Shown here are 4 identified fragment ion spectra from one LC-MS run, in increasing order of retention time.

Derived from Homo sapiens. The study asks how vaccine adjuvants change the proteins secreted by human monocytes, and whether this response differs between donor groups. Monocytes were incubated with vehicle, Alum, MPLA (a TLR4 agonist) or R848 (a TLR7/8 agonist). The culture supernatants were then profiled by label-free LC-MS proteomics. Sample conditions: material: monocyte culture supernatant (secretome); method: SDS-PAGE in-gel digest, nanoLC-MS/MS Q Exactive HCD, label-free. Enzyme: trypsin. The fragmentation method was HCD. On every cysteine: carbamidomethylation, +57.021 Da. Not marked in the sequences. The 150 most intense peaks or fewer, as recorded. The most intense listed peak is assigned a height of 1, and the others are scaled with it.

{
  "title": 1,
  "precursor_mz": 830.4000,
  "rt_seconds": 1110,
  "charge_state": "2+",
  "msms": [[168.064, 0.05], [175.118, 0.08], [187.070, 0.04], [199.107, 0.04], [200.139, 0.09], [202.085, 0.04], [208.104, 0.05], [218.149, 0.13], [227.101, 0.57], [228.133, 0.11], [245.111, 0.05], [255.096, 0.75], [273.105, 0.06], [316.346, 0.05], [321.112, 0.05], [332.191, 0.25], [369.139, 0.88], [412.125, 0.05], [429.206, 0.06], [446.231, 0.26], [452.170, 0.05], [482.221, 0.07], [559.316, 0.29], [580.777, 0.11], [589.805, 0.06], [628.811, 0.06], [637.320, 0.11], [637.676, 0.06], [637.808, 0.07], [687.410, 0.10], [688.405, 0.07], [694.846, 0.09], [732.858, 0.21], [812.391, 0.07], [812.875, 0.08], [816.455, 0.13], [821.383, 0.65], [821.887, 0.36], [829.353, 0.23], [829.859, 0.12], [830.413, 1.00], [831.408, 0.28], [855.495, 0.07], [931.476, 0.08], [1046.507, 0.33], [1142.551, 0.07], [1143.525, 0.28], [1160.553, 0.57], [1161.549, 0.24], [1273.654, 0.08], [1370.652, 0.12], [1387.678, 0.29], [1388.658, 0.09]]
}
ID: (+42.01)-TENLNDDEKLNNAK, probability 0.90
Modified residues: acetylation on the N-terminus
Formula: C67H110N20O29
Theoretical neutral mass: 1658.7748 Da
Matched intensity: 64%
Backbone bonds with an ion: 11 of 13
Observed mass: 1658.785 Da
Interpreted peaks: 369.139 [b3-18], 255.096 [b2-18], 821.383 [p-18(2+)], 1160.553 [y10], 821.887 [p-18(2+) M+1], 1046.507 [y9], 559.316 [y5], 1387.678 [y12], 1143.525 [y10-17], 446.231 [y4], 332.191 [y3], 1161.549 [y10 M+1], 218.149 [y2], 816.455 [y7], 1370.652 [y12-17], 228.133 [internal NL], 580.777 [y10(2+)], 637.320 [y11(2+)], 687.410 [y6], 200.139 [y2-18], 931.476 [y8], 1142.551 [y10-18], 482.221 [b4-18], 628.811 [y11-17(2+)], 429.206 [y4-17], 273.105 [b2], 245.111 [a2]

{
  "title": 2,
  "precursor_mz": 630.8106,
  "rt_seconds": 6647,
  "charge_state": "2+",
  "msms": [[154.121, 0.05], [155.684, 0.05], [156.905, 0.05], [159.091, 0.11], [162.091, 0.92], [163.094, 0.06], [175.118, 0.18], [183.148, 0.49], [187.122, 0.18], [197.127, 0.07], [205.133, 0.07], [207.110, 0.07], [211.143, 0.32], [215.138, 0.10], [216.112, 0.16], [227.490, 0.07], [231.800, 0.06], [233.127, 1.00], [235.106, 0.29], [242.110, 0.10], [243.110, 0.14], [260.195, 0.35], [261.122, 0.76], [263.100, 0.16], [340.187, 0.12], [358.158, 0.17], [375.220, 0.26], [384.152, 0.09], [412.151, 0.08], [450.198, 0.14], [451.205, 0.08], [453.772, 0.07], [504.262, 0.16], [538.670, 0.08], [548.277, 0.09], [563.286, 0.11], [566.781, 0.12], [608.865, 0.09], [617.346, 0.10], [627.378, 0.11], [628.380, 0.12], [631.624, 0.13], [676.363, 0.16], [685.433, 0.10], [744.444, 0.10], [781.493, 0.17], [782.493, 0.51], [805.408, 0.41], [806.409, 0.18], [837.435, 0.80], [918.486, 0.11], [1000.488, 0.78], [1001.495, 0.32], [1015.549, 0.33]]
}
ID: (+42.01)-FAYGYIEDLK, probability 0.99
Modified residues: acetylation on the N-terminus
Formula: C61H85N11O18
Theoretical neutral mass: 1259.6074 Da
Matched intensity: 53%
Backbone bonds with an ion: 6 of 9
Observed mass: 1259.607 Da
Interpreted peaks: 233.127 [a2], 162.091 [a1], 837.435 [y7], 1000.488 [y8], 261.122 [b2], 260.195 [y2], 1001.495 [y8 M+1], 235.106 [internal AY], 375.220 [y3], 358.158 [internal IED], 504.262 [y4], 243.110 [b2-18], 617.346 [y5], 384.152 [internal YGY], 207.110 [internal AY-28], 163.094 [a1 M+1]

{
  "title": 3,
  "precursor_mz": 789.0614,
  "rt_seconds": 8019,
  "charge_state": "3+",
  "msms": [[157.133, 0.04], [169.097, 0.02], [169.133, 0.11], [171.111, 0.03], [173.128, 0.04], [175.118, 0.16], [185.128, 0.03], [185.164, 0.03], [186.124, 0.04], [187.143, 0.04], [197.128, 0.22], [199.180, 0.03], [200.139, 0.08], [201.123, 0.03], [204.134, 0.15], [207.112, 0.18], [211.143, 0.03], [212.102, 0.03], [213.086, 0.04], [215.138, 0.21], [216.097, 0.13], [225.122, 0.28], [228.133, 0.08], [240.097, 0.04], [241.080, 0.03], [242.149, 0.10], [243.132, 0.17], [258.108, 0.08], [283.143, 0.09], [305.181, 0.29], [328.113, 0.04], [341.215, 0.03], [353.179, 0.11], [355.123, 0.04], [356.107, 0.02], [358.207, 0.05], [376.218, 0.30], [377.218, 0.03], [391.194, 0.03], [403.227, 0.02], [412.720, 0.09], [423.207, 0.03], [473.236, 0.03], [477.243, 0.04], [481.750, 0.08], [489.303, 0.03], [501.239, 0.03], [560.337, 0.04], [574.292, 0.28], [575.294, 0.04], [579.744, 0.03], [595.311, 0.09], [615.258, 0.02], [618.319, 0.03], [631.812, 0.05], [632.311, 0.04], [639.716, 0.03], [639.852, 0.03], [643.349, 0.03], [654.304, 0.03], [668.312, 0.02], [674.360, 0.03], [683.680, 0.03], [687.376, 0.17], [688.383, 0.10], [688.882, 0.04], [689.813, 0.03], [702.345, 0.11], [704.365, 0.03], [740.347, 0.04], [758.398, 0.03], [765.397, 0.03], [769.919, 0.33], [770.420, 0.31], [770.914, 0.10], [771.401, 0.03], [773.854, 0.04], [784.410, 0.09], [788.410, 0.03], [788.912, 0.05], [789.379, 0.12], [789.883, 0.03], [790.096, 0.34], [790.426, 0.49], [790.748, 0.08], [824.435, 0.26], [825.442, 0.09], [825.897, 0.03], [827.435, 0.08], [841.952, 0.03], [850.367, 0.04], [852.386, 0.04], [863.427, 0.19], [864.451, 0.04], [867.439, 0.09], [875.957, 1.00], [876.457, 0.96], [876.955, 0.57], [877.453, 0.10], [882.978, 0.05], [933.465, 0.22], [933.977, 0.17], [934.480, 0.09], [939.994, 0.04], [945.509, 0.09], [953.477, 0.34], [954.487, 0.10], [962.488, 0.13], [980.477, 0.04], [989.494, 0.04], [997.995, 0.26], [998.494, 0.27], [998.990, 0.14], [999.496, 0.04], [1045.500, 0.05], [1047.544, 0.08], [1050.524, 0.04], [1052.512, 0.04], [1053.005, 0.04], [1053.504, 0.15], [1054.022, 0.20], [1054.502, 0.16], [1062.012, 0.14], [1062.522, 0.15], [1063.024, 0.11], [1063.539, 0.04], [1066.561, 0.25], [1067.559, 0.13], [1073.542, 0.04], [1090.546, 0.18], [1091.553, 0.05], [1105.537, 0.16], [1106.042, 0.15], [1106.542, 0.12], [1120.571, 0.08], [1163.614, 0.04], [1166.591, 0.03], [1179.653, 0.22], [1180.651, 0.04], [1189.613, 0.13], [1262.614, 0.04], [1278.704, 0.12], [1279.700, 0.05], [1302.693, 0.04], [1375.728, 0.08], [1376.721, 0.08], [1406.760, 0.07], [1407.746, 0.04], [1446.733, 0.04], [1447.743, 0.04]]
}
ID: (+42.01)-LSQEDPDYGIRDLFNAIATGK, probability 0.99
Modified residues: acetylation on the N-terminus
Formula: C104H161N27O36
Theoretical neutral mass: 2364.1598 Da
Matched intensity: 44%
Backbone bonds with an ion: 12 of 20
Observed mass: 2364.162 Da
Interpreted peaks: 875.957 [y16(2+)], 876.457 [y16(2+) M+1], 876.955 [y16(2+) M+2], 769.919 [y14(2+)], 770.420 [y14(2+) M+1], 376.218 [y4], 305.181 [y3], 225.122 [b2-18], 998.494 [y18(2+) M+1], 997.995 [y18(2+)], 933.465 [y17(2+)], 215.138 [a2], 243.132 [b2], 1105.537 [y20(2+)], 1053.504 [y19-17(2+)], 1106.042 [y20(2+) M+1], 1062.522 [y19(2+) M+1], 204.134 [y2], 998.990 [y18(2+) M+2], 1062.012 [y19(2+)], 1106.542 [y20(2+) M+2], 353.179 [b3-18], 1063.024 [y19(2+) M+2], 877.453 [y16(2+) M+3], 867.439 [y16-17(2+)], 827.435 [y15(2+)], 358.207 [y4-18], 989.494 [y18-17(2+)], 328.113 [internal DPD], 186.124 [y2-18], 560.337 [y6], 999.496 [y18(2+) M+3], 489.303 [y5], 377.218 [y4 M+1], 615.258 [b5]

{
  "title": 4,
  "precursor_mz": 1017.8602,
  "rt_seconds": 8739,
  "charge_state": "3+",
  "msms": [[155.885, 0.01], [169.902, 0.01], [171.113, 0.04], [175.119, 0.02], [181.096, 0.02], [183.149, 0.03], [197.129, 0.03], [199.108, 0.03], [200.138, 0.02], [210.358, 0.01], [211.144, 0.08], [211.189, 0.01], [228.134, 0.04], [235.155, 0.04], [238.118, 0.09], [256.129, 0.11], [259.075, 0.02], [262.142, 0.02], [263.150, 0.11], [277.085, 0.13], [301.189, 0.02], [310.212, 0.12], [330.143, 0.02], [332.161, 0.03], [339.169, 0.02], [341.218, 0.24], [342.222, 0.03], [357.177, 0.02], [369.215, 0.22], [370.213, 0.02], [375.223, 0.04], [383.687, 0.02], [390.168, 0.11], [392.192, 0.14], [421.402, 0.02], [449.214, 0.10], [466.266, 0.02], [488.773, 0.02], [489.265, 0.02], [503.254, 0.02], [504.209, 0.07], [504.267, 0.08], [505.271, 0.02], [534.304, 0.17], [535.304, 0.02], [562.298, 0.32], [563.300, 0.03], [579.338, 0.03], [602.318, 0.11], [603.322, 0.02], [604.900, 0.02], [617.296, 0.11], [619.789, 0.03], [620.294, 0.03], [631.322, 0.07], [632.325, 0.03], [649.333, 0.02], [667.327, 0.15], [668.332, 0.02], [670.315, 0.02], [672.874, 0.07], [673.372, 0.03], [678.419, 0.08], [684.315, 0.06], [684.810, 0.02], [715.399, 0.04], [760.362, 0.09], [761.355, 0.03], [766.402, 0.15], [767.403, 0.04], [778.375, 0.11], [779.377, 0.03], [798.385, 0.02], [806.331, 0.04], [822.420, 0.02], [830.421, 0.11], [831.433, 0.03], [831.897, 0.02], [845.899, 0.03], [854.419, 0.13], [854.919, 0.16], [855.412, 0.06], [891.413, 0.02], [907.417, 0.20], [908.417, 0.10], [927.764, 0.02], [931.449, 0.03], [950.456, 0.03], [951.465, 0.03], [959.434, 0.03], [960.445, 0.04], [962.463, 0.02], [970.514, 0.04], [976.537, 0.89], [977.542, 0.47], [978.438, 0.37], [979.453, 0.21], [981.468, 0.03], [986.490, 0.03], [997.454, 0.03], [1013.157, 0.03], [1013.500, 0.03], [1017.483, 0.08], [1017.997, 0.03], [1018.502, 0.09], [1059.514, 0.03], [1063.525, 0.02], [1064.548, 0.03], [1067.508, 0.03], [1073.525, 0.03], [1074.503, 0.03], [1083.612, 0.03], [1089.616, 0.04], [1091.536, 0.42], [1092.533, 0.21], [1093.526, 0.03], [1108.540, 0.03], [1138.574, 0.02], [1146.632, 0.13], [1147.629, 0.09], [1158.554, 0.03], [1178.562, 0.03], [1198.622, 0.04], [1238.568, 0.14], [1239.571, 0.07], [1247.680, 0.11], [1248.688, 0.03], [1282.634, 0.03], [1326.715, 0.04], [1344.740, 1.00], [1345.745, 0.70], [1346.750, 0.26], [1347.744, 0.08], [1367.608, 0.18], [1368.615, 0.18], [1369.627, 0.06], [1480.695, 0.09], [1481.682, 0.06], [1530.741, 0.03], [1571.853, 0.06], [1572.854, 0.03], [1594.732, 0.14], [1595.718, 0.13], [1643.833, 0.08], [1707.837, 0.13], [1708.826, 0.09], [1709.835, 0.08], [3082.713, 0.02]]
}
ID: (+42.01)-HVEGLSEEAIMELNLPTGIPIVYELDK, probability 0.99
Modified residues: acetylation on the N-terminus
Formula: C137H219N31O45S
Theoretical neutral mass: 3050.5522 Da
Matched intensity: 56%
Backbone bonds with an ion: 14 of 26
Observed mass: 3050.559 Da
Interpreted peaks: 1344.740 [y12], 976.537 [y8], 1345.745 [y12 M+1], 977.542 [y8 M+1], 1346.750 [y12 M+2], 341.218 [internal LNL], 369.215 [internal LPTG], 1367.608 [b12], 1368.615 [b12 M+1], 854.919 [b15(2+) M+1], 667.327 [y5], 766.402 [y6], 1238.568 [b11], 1594.732 [b14], 1707.837 [b15], 854.419 [b15(2+)], 1146.632 [y10], 310.212 [internal PIV], 602.318 [internal PIVYE], 256.129 [internal PTG], 1247.680 [y11], 1708.826 [b15 M+1], 1147.629 [y10 M+1], 1480.695 [b13], 238.118 [internal PTG-18], 1347.744 [y12 M+3], 504.267 [y4], 1709.835 [b15 M+2], 672.874 [y12(2+)], 1239.571 [b11 M+1], 1369.627 [b12 M+2], 684.315 [b12(2+)], 1571.853 [y14], 375.223 [y3], 1326.715 [y12-18], 767.403 [y6 M+1], 715.399 [internal PIVYEL], 1089.616 [y9], 620.294 [b11(2+) M+1], 1572.854 [y14 M+1], 1248.688 [y11 M+1], 845.899 [b15-17(2+)], 342.222 [internal LNL M+1], 673.372 [y12(2+) M+1], 619.789 [b11(2+)], 603.322 [internal PIVYE M+1], 505.271 [y4 M+1], 668.332 [y5 M+1], 466.266 [internal PTGIP], 262.142 [y2], 357.177 [internal ELN], 488.773 [y8(2+)]